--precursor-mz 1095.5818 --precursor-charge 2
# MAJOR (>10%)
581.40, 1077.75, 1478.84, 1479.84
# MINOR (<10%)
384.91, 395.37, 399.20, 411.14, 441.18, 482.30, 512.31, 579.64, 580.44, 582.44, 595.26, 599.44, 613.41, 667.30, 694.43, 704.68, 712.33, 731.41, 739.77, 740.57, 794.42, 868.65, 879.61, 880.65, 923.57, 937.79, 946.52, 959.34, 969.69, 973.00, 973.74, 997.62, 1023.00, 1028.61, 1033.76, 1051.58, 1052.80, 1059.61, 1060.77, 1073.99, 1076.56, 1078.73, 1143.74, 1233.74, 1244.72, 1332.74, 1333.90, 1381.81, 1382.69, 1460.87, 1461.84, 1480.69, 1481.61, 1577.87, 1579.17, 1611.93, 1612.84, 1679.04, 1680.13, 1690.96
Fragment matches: y4 482.30; y5 579.64; b6 613.41; b7-H2O 694.43; b7 712.33; y7 794.42; b9 946.52; y9 1028.61; y10 1143.74; b12 1233.74; y11 1244.72; y12 1381.81; y12 iso1 1382.69; y13-H2O 1460.87; y13-NH3 1461.84; y13 1478.84; y13 iso1 1479.84; b15 1611.93; b15 iso1 1612.84; y15 1679.04; y15 iso1 1680.13; b16-H2O 1690.96
Call: ALDVITVPHTDAYSQPHVVK
ID confidence: 99%
Modified residues: none
Molecular formula: C99H156N26O30
Monoisotopic mass: 2189.1481 Da
Error: +0.4 ppm
Intensity explained: 65%
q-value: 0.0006
Protein match: Mannose-6-phosphate isomerase (HNR31_001148, A0A7V9Z5M8)
Location: 214-233
Protein's organism: Thermaerobacillus caldiproteolyticus
Measured neutral mass: 2189.149 Da
Residues whose order the peaks leave open: A1-I5, S14-Q15, H17-K20

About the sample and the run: Organism of origin: Thermaerobacillus caldiproteolyticus. Recorded for this sample: strain: 1A02591; material: culture supernatant (secretome); medium: casein medium (0.3% casein, 0.2% yeast extract, artificial seawater, pH 7.5); time: 12 h growth at 55°C; extract: TCA/acetone precipitated proteins, trypsin digest; genome: JAEILW000000000. The proteins had been digested by trypsin. MS instrument: LTQ Orbitrap Elite | fragmentation: CID. Fragment masses are of low resolution, good to about 0.5 m/z.